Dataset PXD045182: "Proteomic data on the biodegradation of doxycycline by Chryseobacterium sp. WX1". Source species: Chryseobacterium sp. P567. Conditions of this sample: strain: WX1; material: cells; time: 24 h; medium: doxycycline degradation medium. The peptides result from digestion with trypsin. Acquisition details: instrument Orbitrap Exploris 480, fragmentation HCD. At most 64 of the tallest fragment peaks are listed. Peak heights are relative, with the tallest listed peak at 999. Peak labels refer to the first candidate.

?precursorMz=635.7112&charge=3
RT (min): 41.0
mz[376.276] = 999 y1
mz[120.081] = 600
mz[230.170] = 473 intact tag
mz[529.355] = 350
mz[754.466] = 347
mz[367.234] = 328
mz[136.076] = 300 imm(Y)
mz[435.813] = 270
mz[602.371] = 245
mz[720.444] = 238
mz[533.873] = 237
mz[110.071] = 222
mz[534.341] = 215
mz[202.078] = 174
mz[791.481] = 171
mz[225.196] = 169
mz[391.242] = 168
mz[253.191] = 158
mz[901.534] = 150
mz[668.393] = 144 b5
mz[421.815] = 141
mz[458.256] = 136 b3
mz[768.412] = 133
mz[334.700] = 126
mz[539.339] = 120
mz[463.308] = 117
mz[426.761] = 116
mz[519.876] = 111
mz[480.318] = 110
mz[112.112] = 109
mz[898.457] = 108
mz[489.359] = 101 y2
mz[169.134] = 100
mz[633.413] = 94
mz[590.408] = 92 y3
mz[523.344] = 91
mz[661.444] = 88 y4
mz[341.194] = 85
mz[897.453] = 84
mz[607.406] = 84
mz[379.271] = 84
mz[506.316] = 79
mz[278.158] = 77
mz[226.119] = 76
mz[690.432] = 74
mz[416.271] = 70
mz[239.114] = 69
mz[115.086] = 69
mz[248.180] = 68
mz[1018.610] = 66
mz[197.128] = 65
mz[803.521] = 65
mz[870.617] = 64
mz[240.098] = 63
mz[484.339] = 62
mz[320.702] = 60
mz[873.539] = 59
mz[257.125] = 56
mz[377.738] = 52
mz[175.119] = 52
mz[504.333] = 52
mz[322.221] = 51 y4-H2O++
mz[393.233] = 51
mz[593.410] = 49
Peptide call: [TMT6plex]-GGNPLIAAASYATLK[TMT6plex] (0.90)
Formula: C81[13C]8H147N19[15N]2O24 | Precursor mass error: -1.0 ppm | Intensity explained: 25% | Protein: Aspartate aminotransferase family protein (EU348_05490, A0A411DU21) | Observed mass: 1904.112 Da | Cleavage: one end was not made by the enzyme | Order not fixed by the main ion series: G1-N3, P4-L5, I6-Y11